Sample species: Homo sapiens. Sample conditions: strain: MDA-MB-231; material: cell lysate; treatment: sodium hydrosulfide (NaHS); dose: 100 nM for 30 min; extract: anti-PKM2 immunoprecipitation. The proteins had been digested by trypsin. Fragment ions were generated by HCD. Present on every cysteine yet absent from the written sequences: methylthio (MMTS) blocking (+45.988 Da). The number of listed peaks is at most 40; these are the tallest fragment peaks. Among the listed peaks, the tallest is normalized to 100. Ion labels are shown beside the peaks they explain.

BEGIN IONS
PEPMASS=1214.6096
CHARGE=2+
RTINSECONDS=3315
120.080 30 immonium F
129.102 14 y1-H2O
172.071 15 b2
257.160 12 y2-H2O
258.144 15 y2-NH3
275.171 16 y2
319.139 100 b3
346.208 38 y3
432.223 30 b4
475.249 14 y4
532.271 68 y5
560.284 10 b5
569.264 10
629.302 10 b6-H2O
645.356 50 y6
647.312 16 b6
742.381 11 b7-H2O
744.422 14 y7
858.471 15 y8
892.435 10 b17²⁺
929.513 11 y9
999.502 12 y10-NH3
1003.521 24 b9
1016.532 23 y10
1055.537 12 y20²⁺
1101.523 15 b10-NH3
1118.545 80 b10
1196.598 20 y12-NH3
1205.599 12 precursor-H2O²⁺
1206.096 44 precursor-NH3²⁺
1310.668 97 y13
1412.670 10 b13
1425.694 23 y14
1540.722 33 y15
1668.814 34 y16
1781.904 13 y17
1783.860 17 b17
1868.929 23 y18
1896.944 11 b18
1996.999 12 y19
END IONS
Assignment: NGFIQSLKDDPS[Dehydrated]QSANVLGEAQK (prob. 85%)
Modifications: dehydration on S12
Molecular formula: C104H166N30O37
Precursor error: +0.7 ppm
Bonds covered: 18 of 22
Protein match: Immunoglobulin G-binding protein A (spa, P38507)
Location: 62-84
Protein's organism: Staphylococcus aureus
Observed mass: 2427.205 Da
Order not fixed by the main ion series: N1-G2, P11-Q13, Q22-K23